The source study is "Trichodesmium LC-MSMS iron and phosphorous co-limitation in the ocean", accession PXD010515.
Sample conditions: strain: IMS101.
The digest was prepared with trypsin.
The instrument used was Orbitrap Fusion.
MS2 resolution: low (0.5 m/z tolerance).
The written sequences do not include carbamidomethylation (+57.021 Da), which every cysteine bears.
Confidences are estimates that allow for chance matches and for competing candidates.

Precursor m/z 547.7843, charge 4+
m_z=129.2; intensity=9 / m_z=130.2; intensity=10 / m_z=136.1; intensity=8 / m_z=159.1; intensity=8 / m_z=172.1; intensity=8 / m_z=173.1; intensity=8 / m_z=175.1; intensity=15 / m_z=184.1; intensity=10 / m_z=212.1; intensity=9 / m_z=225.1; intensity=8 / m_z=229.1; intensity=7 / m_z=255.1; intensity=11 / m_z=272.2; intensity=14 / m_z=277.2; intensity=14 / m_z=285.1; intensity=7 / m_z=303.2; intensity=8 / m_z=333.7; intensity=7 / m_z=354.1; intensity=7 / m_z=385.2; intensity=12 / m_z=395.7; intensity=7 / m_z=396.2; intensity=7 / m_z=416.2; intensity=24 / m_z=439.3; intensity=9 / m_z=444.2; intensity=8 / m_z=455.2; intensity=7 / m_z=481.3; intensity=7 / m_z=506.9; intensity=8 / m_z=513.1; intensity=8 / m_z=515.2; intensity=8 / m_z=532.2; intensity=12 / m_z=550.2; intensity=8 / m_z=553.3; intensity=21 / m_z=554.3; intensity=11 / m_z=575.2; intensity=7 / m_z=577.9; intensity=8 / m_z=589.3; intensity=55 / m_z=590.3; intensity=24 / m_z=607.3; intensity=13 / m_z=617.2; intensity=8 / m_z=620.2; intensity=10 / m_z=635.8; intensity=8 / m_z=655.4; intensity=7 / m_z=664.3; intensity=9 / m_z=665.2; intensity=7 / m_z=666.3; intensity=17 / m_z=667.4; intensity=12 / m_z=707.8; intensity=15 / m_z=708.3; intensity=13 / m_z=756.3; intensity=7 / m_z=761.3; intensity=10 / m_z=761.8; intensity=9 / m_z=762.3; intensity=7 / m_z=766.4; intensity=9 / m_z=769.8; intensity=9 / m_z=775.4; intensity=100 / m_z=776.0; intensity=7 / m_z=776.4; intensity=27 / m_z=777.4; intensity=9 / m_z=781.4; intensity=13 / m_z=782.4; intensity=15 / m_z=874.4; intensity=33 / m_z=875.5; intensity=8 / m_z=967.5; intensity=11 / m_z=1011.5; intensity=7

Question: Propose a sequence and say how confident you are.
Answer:
1) GNLGDRPLNHFWDLHIQR [99%]

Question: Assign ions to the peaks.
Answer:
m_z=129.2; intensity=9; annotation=none / m_z=130.2; intensity=10; annotation=none / m_z=136.1; intensity=8; annotation=none / m_z=159.1; intensity=8; annotation=immonium W / m_z=172.1; intensity=8; annotation=b2 / m_z=173.1; intensity=8; annotation=none / m_z=175.1; intensity=15; annotation=y1 / m_z=184.1; intensity=10; annotation=none / m_z=212.1; intensity=9; annotation=none / m_z=225.1; intensity=8; annotation=none / m_z=229.1; intensity=7; annotation=b5^2 / m_z=255.1; intensity=11; annotation=none / m_z=272.2; intensity=14; annotation=none / m_z=277.2; intensity=14; annotation=y4^2 / m_z=285.1; intensity=7; annotation=b3 / m_z=303.2; intensity=8; annotation=y2 / m_z=333.7; intensity=7; annotation=y5^2 / m_z=354.1; intensity=7; annotation=none / m_z=385.2; intensity=12; annotation=none / m_z=395.7; intensity=7; annotation=none / m_z=396.2; intensity=7; annotation=none / m_z=416.2; intensity=24; annotation=y3 / m_z=439.3; intensity=9; annotation=none / m_z=444.2; intensity=8; annotation=none / m_z=455.2; intensity=7; annotation=none / m_z=481.3; intensity=7; annotation=none / m_z=506.9; intensity=8; annotation=none / m_z=513.1; intensity=8; annotation=none / m_z=515.2; intensity=8; annotation=none / m_z=532.2; intensity=12; annotation=none / m_z=550.2; intensity=8; annotation=none / m_z=553.3; intensity=21; annotation=y4 / m_z=554.3; intensity=11; annotation=none / m_z=575.2; intensity=7; annotation=none / m_z=577.9; intensity=8; annotation=none / m_z=589.3; intensity=55; annotation=none / m_z=590.3; intensity=24; annotation=none / m_z=607.3; intensity=13; annotation=none / m_z=617.2; intensity=8; annotation=none / m_z=620.2; intensity=10; annotation=none / m_z=635.8; intensity=8; annotation=none / m_z=655.4; intensity=7; annotation=none / m_z=664.3; intensity=9; annotation=none / m_z=665.2; intensity=7; annotation=none / m_z=666.3; intensity=17; annotation=y5 / m_z=667.4; intensity=12; annotation=none / m_z=707.8; intensity=15; annotation=none / m_z=708.3; intensity=13; annotation=none / m_z=756.3; intensity=7; annotation=none / m_z=761.3; intensity=10; annotation=none / m_z=761.8; intensity=9; annotation=b13^2 / m_z=762.3; intensity=7; annotation=none / m_z=766.4; intensity=9; annotation=none / m_z=769.8; intensity=9; annotation=none / m_z=775.4; intensity=100; annotation=none / m_z=776.0; intensity=7; annotation=none / m_z=776.4; intensity=27; annotation=none / m_z=777.4; intensity=9; annotation=none / m_z=781.4; intensity=13; annotation=y6 / m_z=782.4; intensity=15; annotation=none / m_z=874.4; intensity=33; annotation=none / m_z=875.5; intensity=8; annotation=none / m_z=967.5; intensity=11; annotation=y7 / m_z=1011.5; intensity=7; annotation=none

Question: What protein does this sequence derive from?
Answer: Uncharacterized protein (Tery_2394, Q112G2), residues 261 to 278.

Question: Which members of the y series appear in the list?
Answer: y1, y2, y3, y4, y5, y6 and y7.

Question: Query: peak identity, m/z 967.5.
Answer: The ion y7 accounts for m/z 967.5: the last 7 residues (WDLHIQR), charge 1+.